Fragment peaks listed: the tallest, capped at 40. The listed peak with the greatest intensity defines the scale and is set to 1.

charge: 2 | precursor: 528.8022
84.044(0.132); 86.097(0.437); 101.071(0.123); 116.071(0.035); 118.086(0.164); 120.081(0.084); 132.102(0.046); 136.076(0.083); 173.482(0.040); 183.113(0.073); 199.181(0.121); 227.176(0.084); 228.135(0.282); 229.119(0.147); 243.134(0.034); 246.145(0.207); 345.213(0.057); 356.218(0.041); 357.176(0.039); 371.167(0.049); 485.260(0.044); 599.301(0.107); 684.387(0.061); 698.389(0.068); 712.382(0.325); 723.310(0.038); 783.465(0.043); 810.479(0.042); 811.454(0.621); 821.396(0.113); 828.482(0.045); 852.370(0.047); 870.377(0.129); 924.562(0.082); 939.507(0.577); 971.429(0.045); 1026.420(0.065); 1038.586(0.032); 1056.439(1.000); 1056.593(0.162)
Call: LLEEGGLVQV
Confidence: firm, 99%
Modified residues: none
Theoretical neutral mass: 1055.5863 Da
Cleavages seen: 7 of 9
Source protein: Ubiquitin recognition factor in ER-associated degradation protein 1 (UFD1, Q92890)
Species: Homo sapiens
Stretches of unproven order: none
Labelled peaks: imm E-H2O 84.044, imm L/I 86.097, imm Q 101.071, y1 118.086, a2 199.181, b2 227.176, y2-H2O 228.135, y2-NH3 229.119, internal-LE 243.134, y2 246.145, y3 345.213, b3 356.218, internal-EGGL 357.176, b4 485.260, b6 599.301, a7 684.387, b7 712.382, a8 783.465, b8 811.454, b9 939.507, p 1056.593

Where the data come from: The biological material was derived from Homo sapiens. Protease treatment was omitted before the peptides were measured. The data come from Orbitrap Fusion.